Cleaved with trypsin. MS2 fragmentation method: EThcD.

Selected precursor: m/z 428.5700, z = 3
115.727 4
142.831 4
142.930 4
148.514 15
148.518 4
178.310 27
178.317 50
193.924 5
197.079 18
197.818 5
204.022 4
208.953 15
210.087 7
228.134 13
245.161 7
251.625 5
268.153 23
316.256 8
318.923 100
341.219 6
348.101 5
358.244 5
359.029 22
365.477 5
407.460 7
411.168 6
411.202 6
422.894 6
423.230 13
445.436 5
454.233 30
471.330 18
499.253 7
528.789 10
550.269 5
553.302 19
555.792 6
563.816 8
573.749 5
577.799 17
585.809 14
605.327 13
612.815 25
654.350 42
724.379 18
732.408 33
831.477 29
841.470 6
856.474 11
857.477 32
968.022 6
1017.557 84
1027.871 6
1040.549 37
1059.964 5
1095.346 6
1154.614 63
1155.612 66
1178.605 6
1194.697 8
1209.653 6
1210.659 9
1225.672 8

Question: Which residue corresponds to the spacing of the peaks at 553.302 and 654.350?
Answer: The interval measures 101.048 and matches threonine (T), residue mass 101.048.

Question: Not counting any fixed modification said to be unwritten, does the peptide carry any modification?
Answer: Yes, it has carbamidomethylation on C5.

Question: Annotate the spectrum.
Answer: 528.79 -> y8(2+); 585.81 -> y9(2+) +N; 268.15 -> z2 +HK; 454.23 -> z3 +W; 553.30 -> z4 +V; 654.35 -> z5 +T; 1040.55 -> z8 +LIC[+57.0215]; 577.80 -> z9(2+) +N; 228.13 -> b2 +LN; 341.22 -> b3 +L; 245.16 -> c2 +LN; 358.24 -> c3 +L; 471.33 -> c4 +I; 732.41 -> c6 +C[+57.0215]T; 831.48 -> c7 +V; 1017.56 -> c8 +W; 1154.61 -> c9 +H; 422.89 -> p-NH3(3+); 1155.61 -> c9 isotope

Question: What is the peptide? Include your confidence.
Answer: LNLIC[+57.0215]TVWHK
Probability correct: 99%
Close rivals: none

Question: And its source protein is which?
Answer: CD160 antigen (CD160, O95971), residues 40 to 49.